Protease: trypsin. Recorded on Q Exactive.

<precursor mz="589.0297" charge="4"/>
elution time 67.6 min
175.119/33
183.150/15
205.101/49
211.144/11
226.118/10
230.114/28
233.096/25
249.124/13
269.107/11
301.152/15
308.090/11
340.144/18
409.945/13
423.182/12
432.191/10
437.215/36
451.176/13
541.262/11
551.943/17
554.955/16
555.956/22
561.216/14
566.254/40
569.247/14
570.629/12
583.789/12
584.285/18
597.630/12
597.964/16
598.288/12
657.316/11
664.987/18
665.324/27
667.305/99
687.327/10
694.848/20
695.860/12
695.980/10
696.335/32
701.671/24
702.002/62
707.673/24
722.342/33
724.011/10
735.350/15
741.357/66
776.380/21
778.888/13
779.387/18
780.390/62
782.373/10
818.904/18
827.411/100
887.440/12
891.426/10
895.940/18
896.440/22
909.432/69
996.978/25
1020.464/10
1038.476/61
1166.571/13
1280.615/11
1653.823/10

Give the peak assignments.
* 175.12 = y(1)
* 437.22 = y(3)
* 566.25 = y(4)
* 667.31 = y(5)
* 780.39 = y(6)
* 909.43 = y(7)
* 1038.48 = y(8)
* 1166.57 = y(9)
* 583.79 = y(9)^2+
* 1280.62 = y(10)
* 722.34 = y(11)^2+
* 778.89 = y(12)^2+
* 1653.82 = y(13)
* 827.41 = y(13)^2+
* 551.94 = y(13)^3+
* 895.94 = y(14)^2+
* 597.63 = y(14)^3+
* 996.98 = y(16)^2+
* 664.99 = y(16)^3+
* 707.67 = y(17)^3+
* 741.36 = y(18)^3+
* 233.10 = b(2)
* 432.19 = b(4)
* 891.43 = y(7)-H2O
* 1020.46 = y(8)-H2O
* 818.90 = y(13)-NH3^2+
* 205.10 = a(2)
* 183.15 = internal PL-CO
* 211.14 = internal PL
* 230.11 = internal TQ
* 269.11 = internal MH
* 301.15 = internal TQA
* 340.14 = internal AMH
* 597.96 = y(14)^3+ isotope
* 665.32 = y(16)^3+ isotope
* 779.39 = y(12)^2+ isotope
* 896.44 = y(14)^2+ isotope

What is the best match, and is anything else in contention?
MTQAMHPLYNKEELTEFDR (confidence 0.99)